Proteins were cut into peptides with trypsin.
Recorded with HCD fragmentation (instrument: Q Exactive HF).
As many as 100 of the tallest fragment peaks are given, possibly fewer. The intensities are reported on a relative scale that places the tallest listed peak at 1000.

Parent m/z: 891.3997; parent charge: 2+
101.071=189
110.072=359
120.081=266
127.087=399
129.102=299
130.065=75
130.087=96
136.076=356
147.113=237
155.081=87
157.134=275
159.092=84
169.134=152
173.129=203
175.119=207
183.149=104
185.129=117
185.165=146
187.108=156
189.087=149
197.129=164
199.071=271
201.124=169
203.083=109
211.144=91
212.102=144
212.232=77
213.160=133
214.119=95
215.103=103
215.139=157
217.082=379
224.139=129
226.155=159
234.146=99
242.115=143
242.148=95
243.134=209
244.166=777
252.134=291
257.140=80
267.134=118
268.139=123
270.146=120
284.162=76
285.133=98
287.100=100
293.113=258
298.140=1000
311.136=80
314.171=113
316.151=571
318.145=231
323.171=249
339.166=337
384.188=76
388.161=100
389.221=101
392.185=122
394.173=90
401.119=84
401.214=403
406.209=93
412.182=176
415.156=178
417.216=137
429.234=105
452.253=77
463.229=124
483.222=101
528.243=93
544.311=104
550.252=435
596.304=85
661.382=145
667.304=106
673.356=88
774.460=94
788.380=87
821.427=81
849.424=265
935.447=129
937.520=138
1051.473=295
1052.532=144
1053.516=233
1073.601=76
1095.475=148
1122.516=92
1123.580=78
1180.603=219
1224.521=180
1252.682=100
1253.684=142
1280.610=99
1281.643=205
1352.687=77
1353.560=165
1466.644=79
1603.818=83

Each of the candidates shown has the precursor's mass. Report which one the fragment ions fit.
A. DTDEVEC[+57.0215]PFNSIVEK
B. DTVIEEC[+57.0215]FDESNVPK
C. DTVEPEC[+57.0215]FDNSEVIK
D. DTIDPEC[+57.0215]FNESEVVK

Answer: B, DTVIEEC[+57.0215]FDESNVPK. Matched b and y fragment ions: 2 for A, 13 for B, 4 for C and 2 for D.

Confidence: 99%
Annotation: imm(F) (120.08); y1-H2O (129.10); y1-NH3 (130.09); y1 (147.11); a2 (189.09); b2-H2O (199.07); b2 (217.08); y2-H2O (226.16); y2 (244.17); b3-H2O (298.14); b3 (316.15); b4 (429.23); y5 (544.31); y6 (673.36); y7 (788.38); y8 (935.45); y9 (1095.48); y10 (1224.52); y11 (1353.56); y12 (1466.64)